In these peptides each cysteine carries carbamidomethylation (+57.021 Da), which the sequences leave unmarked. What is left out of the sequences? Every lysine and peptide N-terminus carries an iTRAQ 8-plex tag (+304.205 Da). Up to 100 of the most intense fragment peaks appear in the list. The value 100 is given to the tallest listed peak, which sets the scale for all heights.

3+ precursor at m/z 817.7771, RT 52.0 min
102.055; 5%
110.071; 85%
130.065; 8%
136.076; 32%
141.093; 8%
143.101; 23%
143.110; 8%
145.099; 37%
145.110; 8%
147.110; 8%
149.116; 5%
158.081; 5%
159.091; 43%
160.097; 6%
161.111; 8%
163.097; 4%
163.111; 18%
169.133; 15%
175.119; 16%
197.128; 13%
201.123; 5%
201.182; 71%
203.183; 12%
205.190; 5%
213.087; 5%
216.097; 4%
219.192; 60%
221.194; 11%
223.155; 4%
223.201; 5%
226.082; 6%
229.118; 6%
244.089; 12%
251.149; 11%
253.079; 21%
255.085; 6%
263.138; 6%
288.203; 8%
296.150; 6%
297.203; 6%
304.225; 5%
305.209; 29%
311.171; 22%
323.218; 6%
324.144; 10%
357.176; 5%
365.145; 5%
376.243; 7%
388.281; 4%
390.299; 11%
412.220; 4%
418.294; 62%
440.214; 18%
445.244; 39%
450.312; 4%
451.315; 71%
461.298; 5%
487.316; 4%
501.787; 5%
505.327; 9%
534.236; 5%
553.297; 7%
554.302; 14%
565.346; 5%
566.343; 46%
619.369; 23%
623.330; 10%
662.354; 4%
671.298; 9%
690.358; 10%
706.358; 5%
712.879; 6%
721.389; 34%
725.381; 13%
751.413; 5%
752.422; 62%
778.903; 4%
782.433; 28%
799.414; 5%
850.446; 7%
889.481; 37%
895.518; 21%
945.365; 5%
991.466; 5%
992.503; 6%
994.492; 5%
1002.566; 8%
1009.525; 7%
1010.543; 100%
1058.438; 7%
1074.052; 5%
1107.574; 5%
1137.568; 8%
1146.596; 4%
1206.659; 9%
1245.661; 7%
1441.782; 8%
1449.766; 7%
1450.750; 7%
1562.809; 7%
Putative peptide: LSNYLNPVDELHWDK, probability 0.99
PTMs: only the fixed ones | Elemental formula: C98[13C]14H171N27[15N]2O32 | Matched intensity: 46% | Cleavages seen: 10 of 14 | Protein match: Hemocyanin subunit L2 (C7M84_018727, A0A3R7NPL9) | Location: 259-273 | Measured neutral mass: 2450.309 Da | Order not shown by the fragments: N6-E10
Ion assignments:
451.315: y1
566.343: y2
752.422: y3
889.481: y4
445.244: y4++
1002.566: y5
501.787: y5++
778.903: y10++
418.294: b1
505.327: b2
619.369: b3
782.433: b4
895.518: b5
1449.766: b10
850.446: b12++
712.879: y9-H2O++
487.316: b2-H2O
390.299: a1
169.133: PV-CO internal
197.128: PV internal
223.155: LH-CO internal
251.149: LH internal
296.150: HW-CO internal
311.171: NPV internal
324.144: HW internal
365.145: SNY internal
102.055: immonium E
110.071: immonium H
136.076: immonium Y
159.091: immonium W

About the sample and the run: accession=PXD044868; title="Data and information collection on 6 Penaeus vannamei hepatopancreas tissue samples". Origin (species): Penaeus vannamei. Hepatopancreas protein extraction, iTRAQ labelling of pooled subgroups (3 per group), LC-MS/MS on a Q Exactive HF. Recorded for this sample: material: hepatopancreas; treatment: white spot syndrome virus infection; time: 12 h post infection. The digest was prepared with trypsin. MS instrument: Q Exactive HF.